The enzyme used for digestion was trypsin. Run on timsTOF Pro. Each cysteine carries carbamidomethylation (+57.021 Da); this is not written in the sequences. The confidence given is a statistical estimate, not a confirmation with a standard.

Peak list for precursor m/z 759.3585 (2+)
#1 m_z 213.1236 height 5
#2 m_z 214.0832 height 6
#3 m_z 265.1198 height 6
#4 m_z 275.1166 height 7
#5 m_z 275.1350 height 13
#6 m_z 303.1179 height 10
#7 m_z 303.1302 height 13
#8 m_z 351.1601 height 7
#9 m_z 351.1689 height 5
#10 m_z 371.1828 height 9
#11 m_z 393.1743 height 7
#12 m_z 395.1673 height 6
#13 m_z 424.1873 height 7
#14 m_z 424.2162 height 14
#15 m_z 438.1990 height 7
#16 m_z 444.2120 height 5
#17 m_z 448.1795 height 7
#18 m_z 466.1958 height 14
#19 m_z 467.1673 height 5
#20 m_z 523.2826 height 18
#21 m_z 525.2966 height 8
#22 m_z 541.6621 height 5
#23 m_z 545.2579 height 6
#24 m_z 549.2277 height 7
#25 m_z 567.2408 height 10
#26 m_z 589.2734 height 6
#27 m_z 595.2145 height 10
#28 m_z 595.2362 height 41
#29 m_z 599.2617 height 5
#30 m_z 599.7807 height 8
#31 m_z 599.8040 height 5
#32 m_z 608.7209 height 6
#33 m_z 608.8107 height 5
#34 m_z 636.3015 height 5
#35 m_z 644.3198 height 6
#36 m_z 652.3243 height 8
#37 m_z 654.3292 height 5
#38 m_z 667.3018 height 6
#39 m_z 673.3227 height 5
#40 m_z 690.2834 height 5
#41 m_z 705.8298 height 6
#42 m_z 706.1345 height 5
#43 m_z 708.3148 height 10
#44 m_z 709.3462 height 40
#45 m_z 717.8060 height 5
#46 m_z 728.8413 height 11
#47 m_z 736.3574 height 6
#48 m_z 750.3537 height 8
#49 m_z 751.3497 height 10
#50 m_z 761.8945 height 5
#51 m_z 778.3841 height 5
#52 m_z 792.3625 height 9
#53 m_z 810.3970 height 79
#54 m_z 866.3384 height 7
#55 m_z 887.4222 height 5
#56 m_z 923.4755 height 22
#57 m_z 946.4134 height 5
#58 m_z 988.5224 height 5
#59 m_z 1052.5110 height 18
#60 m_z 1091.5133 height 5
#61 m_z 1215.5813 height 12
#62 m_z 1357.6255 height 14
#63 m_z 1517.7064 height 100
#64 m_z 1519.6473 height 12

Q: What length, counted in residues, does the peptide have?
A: It contains 14 residues.

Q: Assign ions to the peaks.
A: 214.0832 is b3-H2O, 275.1350 is a4, 303.1302 is b4, 424.2162 is y3, 448.1795 is b5-H2O, 466.1958 is b5, 523.2826 is y4, 567.2408 is a6, 595.2362 is b6, 599.7807 is y10-NH3^2, 652.3243 is y5, 708.3148 is b7, 709.3462 is y6, 750.3537 is precursor-H2O^2, 810.3970 is y7, 923.4755 is y8, 1052.5110 is y9, 1215.5813 is y10, 1517.7064 is precursor

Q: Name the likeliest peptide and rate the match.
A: SSGAYEITGEVYNK
Confidence: secure

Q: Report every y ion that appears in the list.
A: y3, y4, y5, y6, y7, y8, y9 and y10.